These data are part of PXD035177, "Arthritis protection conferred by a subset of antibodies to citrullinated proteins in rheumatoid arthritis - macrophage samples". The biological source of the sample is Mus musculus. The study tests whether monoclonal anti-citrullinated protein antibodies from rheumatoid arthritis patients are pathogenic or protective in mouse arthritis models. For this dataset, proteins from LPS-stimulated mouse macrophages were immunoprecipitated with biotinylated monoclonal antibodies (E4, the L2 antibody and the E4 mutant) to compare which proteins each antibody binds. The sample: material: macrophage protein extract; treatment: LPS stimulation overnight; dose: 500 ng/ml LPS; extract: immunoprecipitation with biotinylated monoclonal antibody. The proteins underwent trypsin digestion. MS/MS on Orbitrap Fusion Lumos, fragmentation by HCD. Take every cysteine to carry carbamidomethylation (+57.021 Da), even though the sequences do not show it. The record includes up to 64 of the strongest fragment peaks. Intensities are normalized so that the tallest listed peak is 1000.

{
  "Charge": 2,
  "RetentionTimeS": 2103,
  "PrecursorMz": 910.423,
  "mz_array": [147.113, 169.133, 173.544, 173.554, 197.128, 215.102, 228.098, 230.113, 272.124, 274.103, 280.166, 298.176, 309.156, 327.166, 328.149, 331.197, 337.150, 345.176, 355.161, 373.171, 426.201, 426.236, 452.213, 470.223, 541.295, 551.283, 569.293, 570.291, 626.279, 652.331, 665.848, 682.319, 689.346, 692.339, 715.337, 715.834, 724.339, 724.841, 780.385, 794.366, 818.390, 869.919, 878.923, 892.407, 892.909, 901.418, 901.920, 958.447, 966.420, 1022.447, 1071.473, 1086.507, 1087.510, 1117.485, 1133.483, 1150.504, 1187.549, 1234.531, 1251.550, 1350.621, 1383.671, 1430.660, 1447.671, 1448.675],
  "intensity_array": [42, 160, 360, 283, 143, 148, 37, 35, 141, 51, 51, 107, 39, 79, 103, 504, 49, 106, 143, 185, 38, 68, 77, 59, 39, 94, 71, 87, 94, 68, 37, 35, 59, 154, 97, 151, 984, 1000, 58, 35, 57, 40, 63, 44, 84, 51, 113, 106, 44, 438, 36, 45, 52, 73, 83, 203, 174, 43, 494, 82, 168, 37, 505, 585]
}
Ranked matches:
1. VDGTPVTQGM[+15.9949]ETT[+27.9949]QPSK | 60%
2. VDGTPVTQGM[+15.9949]ET[+27.9949]TQPSK | 30%
Peak assignments, assuming the first: [(724.841, "y(13)^2+i"), (724.339, "y(13)^2"), (1448.675, "y(13)+i"), (1447.671, "y(13)"), (331.197, "y(3)"), (1251.550, "y(11)"), (1022.447, "y(9)"), (1150.504, "y(10)"), (373.171, "b(4)"), (1187.549, "y(11)-CH4SO"), (1383.671, "y(13)-CH4SO"), (169.133, "int(PV-CO)"), (692.339, "y(13)-CH4SO^2"), (715.834, "y(13)-H2O^2+i"), (215.102, "b(2)"), (197.128, "int(PV)"), (355.161, "b(4)-H2O"), (272.124, "b(3)"), (298.176, "int(TPV)"), (345.176, "a(4)"), (958.447, "y(9)-CH4SO"), (715.337, "y(13)-H2O^2"), (551.283, "b(6)-H2O"), (626.279, "y(11)^2"), (570.291, "y(5)-H2O"), (1133.483, "y(10)-NH3"), (1350.621, "y(12)"), (452.213, "b(5)-H2O"), (569.293, "b(6)"), (652.331, "b(7)-H2O"), (426.236, "int(PVTQ)"), (689.346, "y(6)"), (470.223, "b(5)"), (780.385, "b(8)-H2O"), (818.390, "y(7)"), (1087.510, "y(10)-CH4SO+i"), (901.418, "prec-H2O^2"), (274.103, "int(DGT)"), (280.166, "int(TPV-H2O)"), (1086.507, "y(10)-CH4SO"), (1234.531, "y(11)-NH3"), (147.113, "y(1)"), (541.295, "a(6)"), (794.366, "y(15)-H2O^2"), (230.113, "int(TQ)")]